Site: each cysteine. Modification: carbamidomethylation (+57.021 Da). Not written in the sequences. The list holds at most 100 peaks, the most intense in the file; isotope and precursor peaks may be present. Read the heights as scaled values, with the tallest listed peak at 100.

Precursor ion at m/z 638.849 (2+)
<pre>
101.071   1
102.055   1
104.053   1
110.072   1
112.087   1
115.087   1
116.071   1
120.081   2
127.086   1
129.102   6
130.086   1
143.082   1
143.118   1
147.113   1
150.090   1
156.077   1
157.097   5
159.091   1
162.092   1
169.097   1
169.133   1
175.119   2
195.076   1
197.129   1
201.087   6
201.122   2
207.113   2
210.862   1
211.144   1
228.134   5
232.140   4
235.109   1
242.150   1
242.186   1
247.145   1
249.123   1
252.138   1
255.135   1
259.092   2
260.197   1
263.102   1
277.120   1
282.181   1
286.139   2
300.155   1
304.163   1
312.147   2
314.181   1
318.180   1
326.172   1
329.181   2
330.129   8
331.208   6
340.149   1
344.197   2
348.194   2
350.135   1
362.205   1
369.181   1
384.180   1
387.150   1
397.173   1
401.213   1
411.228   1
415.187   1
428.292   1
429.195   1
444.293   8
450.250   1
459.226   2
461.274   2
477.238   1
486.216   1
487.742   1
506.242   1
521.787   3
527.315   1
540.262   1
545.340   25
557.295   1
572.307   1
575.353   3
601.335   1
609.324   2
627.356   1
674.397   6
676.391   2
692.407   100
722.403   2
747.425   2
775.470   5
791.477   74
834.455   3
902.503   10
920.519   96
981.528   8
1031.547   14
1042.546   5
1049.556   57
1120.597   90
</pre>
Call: GVAEEVFTLVGR
Reliability: 99%
PTMs: none | Formula: C57H93N15O18 | Monoisotopic mass: 1275.6823 Da | Cleavages seen: 10 of 11 | Protein: Citrate synthase (PPAR00522_LOCUS16963, A0A7S0VEM7) | Neutral mass: 1275.683 Da
Identified fragments: y1 = 175.119; y2 = 232.140; y3 = 331.208; y4 = 444.293; y5 = 545.340; y6 = 692.407; y7 = 791.477; y8 = 920.519; y9 = 1049.556; y10 = 1120.597; b2 = 157.097; b3 = 228.134; b5 = 486.216; y3-NH3 = 314.181; y6-H2O = 674.397; y8-H2O = 902.503; y9-H2O = 1031.547; y11-H2O^2 = 601.335; a2 = 129.102; internal AE = 201.087; internal VF = 247.145; internal FT = 249.123; internal EE = 259.092; internal VAE = 300.155; internal AEE = 330.129; internal FTL-H2O = 344.197; internal VFT = 348.194; internal FTL = 362.205; internal VAEE = 429.195; internal VFTL = 461.274; Imm-E = 102.055; Imm-R-NH3 = 112.087; Imm-F = 120.081

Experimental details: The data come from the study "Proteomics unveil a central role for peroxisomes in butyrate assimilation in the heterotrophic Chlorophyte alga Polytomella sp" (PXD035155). Sample organism: Polytomella sp. SAG 198.80. Sample details: strain: SAG 198.80; material: cells; medium: HBP medium with butyrate (1 gC/L); time: exponential growth phase. The protease here was trypsin. What were the spectra measured on? Q Exactive HF.